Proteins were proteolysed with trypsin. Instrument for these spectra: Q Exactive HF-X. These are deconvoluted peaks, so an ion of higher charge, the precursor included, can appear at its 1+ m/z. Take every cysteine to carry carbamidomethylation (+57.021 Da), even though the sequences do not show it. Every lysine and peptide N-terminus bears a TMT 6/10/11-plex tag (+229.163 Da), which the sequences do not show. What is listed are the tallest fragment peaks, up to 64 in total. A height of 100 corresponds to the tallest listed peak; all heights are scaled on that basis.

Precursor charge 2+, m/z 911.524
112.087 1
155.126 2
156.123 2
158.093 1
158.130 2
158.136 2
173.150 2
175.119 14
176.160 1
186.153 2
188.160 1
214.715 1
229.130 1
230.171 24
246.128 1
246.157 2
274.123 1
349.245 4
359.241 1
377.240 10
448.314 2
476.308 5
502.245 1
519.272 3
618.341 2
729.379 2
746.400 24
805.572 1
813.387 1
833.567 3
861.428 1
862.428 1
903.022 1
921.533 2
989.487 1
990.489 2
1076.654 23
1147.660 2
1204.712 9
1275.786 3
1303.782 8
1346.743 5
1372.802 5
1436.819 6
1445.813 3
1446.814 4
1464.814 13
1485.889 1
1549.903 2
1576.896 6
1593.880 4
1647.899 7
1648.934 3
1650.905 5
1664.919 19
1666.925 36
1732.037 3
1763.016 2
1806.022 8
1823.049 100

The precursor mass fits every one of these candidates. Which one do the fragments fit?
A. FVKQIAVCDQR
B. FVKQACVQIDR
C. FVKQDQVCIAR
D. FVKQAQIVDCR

C, that is, FVKQDQVCIAR. Matched b and y ions by option: 9 for A, 9 for B, 17 for C and 9 for D.

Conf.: 99%
Peak annotations:
112.087	immonium R-NH3
158.093	y1-NH3+
175.119	y1+
229.130	y2-NH3+
230.171	whole tag
246.157	y2+
349.245	a1+
359.241	y3+
377.240	b1+
448.314	a2+
476.308	b2+
502.245	y4-NH3+
519.272	y4+
618.341	y5+
729.379	y6-NH3+
746.400	y6+
805.572	a3+
833.567	b3+
861.428	y7+
903.022	precursor-NH3++
989.487	y8+
1076.654	b5+
1204.712	b6+
1275.786	a7+
1303.782	b7+
1346.743	y9+
1445.813	y10+
1446.814	y10+ isotope
1576.896	b9+